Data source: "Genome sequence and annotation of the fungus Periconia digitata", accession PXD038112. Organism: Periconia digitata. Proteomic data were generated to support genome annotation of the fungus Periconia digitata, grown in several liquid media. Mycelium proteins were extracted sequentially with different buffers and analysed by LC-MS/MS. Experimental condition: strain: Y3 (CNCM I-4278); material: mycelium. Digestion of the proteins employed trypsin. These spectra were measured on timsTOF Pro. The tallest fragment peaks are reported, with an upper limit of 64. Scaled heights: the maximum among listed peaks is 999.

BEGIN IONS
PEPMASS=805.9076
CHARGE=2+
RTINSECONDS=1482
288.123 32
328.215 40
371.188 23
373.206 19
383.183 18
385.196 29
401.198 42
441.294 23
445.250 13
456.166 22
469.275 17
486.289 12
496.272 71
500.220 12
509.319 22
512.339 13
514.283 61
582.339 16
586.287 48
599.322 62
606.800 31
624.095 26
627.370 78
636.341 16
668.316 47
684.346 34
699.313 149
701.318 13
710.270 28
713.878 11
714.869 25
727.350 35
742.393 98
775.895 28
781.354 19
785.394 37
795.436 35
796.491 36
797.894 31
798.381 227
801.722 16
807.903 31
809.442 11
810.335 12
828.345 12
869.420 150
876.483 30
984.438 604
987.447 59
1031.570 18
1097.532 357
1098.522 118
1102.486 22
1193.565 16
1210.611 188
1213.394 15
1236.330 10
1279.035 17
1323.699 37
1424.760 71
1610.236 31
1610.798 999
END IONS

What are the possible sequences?
1) ADTILIDAVNSGHER, probability 0.99

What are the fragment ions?
m/z 288.123: b3
m/z 373.206: a4
m/z 383.183: b4-H2O
m/z 401.198: b4
m/z 486.289: a5
m/z 496.272: b5-H2O
m/z 514.283: b5
m/z 627.370: b6
m/z 699.313: y6
m/z 742.393: b7
m/z 781.354: y7-NH3
m/z 795.436: b8-H2O
m/z 798.381: y7
m/z 869.420: y8
m/z 984.438: y9
m/z 1097.532: y10
m/z 1193.565: y11-NH3
m/z 1210.611: y11
m/z 1323.699: y12
m/z 1424.760: y13
m/z 1610.798: precursor

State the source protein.
Methyltransferase type 11 domain-containing protein (PDIGIT_LOCUS7347, A0A9W4UE76), residues 148 to 162.

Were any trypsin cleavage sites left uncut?
The peptide contains none.

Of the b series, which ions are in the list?
b3, b4, b5, b6 and b7.

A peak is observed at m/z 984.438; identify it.
You are looking at y9 at m/z 984.438, which corresponds to the last 9 residues (DAVNSGHER), charge 1+.